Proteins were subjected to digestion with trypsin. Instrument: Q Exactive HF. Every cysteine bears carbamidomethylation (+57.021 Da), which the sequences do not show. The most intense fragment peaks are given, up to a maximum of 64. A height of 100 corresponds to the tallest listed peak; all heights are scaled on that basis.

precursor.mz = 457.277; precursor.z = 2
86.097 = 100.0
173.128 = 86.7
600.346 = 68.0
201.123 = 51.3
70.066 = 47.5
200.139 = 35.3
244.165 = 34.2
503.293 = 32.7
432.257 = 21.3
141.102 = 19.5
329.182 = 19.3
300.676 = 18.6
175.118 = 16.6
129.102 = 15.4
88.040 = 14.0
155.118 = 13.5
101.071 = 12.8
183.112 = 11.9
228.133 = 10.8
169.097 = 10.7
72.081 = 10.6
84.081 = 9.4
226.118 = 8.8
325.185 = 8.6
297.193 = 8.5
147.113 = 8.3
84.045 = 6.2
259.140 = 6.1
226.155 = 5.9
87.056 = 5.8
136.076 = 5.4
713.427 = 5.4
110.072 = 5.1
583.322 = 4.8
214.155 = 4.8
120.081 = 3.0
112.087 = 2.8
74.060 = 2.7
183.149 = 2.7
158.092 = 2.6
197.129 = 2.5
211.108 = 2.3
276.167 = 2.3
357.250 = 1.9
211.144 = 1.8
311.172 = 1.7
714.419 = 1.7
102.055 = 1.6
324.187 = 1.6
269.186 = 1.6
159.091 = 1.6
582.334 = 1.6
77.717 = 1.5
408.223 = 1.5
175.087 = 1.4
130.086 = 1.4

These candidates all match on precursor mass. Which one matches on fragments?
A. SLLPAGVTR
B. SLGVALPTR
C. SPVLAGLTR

A = SLLPAGVTR. b and y ions matched: 8 for A, 4 for B and 2 for C.

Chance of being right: 99%
Fragment ions: 70.066 Imm-P; 72.081 Imm-V; 74.060 Imm-T; 86.097 Imm-L/I; 112.087 Imm-R-NH3; 141.102 int(PA-CO); 158.092 y1-NH3; 169.097 int(PA); 173.128 a2; 175.118 y1; 183.112 b2-H2O; 183.149 int(LP-CO); 201.123 b2; 211.144 int(LP); 226.118 int(PAG); 228.133 int(AGV); 259.140 y2-NH3; 276.167 y2; 300.676 y6++; 325.185 int(PAGV); 329.182 int(AGVT); 432.257 y4; 503.293 y5; 582.334 y6-H2O; 583.322 y6-NH3; 600.346 y6; 713.427 y7